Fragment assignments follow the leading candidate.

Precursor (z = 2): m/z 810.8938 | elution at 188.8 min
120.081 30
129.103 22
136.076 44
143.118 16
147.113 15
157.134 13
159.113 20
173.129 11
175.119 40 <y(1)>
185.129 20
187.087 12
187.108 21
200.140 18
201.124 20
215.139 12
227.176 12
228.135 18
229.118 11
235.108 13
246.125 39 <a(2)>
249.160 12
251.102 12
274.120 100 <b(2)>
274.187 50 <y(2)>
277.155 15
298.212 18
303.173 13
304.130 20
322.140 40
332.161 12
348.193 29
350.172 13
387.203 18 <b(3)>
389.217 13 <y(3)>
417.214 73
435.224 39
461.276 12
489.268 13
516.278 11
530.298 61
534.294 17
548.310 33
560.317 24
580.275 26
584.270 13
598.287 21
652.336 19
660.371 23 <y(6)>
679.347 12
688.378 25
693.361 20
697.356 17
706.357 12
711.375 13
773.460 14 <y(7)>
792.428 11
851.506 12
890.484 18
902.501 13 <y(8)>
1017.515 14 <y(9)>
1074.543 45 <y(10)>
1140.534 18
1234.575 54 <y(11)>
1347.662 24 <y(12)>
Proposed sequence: SWLC[Carbamidomethyl]GDELSLADVR
Match probability: 90%
Other candidates: -
Elemental formula: C69H109N19O24S; Precursor mass error: +7.2 ppm; Observed mass: 1619.773 Da; Stretches of unproven order: S1-W2, S9-A11

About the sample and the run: The sample: organism: Synechococcus; treatment: cyanophage infection. Proteins were subjected to digestion with trypsin. The fragmentation method was HCD, and the measurements were made on Q Exactive.